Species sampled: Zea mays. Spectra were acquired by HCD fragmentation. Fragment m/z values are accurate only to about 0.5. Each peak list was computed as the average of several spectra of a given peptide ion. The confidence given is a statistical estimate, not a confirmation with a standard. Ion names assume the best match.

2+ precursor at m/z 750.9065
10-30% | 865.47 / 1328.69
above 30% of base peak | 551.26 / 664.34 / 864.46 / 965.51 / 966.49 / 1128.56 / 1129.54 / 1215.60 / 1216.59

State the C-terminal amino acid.
Residue: arginine (R).

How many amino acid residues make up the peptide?
A total of 14 residues.

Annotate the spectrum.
{"551.26": "y5", "664.34": "y6 +I", "864.46": "y8 +SL", "965.51": "y9 +T", "1128.56": "y10 +Y", "1215.60": "y11 +S", "1328.69": "y12 +L", "865.47": "y8 iso1", "966.49": "y9 iso1", "1129.54": "y10 iso1", "1216.59": "y11 iso1"}

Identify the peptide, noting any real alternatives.
* TALSYTSLIAAYAR	99%

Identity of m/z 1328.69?
Identity of m/z 1328.69: y12 - the last 12 residues (LSYTSLIAAYAR), charge 1+.

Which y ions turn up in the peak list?
y5, y6, y8, y9, y10, y11 and y12.